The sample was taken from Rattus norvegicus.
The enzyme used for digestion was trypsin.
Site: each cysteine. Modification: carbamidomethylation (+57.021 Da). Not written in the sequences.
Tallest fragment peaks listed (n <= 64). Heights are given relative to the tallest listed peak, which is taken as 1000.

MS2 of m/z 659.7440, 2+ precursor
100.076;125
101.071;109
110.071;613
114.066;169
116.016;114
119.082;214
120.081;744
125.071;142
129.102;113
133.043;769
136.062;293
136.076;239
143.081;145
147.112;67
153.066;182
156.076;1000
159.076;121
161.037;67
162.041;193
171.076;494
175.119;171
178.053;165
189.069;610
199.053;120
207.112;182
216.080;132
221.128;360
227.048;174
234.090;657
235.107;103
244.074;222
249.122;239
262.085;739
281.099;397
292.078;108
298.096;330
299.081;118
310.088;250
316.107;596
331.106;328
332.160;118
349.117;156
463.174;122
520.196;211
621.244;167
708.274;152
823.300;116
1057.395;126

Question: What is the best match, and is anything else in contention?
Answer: CTSFDSTGFCH
Confidence: very strong, 99%

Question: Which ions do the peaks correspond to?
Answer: 110.071 (imm H), 120.081 (imm F), 133.043 (a1+), 156.076 (y1+), 159.076 (internal-TG), 207.112 (internal-SF-CO), 234.090 (a2+), 235.107 (internal-SF), 244.074 (b2-H2O+), 262.085 (b2+), 298.096 (y2-H2O+), 316.107 (y2+), 331.106 (b3-H2O+), 349.117 (b3+), 463.174 (y3+), 520.196 (y4+), 621.244 (y5+), 708.274 (y6+), 823.300 (y7+), 1057.395 (y9+)

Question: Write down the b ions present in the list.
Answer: b2 and b3.